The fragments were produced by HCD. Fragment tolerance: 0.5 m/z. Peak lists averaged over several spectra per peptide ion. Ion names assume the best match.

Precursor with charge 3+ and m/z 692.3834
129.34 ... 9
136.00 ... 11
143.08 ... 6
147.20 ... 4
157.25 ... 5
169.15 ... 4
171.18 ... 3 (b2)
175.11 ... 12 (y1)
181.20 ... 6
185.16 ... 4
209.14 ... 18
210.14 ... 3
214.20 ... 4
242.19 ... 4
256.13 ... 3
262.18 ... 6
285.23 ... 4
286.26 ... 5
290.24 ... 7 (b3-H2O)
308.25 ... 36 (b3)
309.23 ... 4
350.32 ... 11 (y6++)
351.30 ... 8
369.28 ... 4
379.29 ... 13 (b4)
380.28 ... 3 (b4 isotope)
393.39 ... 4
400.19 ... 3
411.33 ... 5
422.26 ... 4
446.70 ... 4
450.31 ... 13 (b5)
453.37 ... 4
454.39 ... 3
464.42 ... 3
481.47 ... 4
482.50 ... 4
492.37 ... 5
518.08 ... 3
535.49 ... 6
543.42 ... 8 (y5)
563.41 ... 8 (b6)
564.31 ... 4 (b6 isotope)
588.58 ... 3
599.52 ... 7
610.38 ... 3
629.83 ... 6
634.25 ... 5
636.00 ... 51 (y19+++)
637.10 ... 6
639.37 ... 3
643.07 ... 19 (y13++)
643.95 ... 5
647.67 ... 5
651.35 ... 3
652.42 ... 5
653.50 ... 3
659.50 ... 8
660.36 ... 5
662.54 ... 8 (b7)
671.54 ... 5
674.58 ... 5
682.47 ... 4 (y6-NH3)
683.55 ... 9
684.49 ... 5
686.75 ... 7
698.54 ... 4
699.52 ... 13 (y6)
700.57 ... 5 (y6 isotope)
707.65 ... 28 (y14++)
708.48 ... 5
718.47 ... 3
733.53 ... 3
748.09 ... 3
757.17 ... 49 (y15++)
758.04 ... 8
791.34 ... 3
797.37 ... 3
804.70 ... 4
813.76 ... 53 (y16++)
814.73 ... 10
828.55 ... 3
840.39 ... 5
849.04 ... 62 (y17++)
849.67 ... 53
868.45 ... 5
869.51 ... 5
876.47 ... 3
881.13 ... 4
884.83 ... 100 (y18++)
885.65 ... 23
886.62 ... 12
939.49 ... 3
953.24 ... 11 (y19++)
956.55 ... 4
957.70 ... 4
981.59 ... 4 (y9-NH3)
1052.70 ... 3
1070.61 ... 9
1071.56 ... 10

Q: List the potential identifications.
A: VAHAALVESGAALADRPAVTR
Certainty: secure
Could also be: none

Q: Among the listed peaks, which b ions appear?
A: b2, b3, b4, b5, b6 and b7.